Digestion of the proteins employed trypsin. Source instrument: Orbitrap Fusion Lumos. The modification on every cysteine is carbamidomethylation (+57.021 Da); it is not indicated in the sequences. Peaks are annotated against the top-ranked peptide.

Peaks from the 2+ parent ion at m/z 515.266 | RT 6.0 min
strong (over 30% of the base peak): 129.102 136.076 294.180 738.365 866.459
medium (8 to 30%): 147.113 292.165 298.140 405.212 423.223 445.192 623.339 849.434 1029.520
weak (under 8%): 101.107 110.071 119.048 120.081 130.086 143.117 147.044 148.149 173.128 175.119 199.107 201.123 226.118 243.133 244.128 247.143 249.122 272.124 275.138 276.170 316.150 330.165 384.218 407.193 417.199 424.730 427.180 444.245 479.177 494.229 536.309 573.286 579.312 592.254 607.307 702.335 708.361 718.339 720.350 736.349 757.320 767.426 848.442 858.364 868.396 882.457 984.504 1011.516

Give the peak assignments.
101.11: imm K
120.08: imm F
129.10: y1-18
130.09: y1-17
136.08: imm Y
147.11: y1
173.13: internal SI-28
201.12: internal SI
243.13: internal IE
244.13: internal KD
275.14: b2-17
276.17: y2-18
292.17: b2
294.18: y2
298.14: internal DSI-18
316.15: internal DSI
330.17: internal SIE
405.21: y3-18
407.19: b3
423.22: y3
424.73: y7-18^2
444.25: internal KDSI
445.19: internal DSIE
494.23: b4
536.31: y4
579.31: a5
607.31: b5
623.34: y5
718.34: b6-18
720.35: y6-18
736.35: b6
738.37: y6
848.44: y7-18
849.43: y7-17
866.46: y7
1029.52: prec

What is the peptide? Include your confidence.
YKDSIEFK (prob. 0.99)

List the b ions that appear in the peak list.
b2, b3, b4, b5 and b6.

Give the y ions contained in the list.
y1, y2, y3, y4, y5, y6 and y7.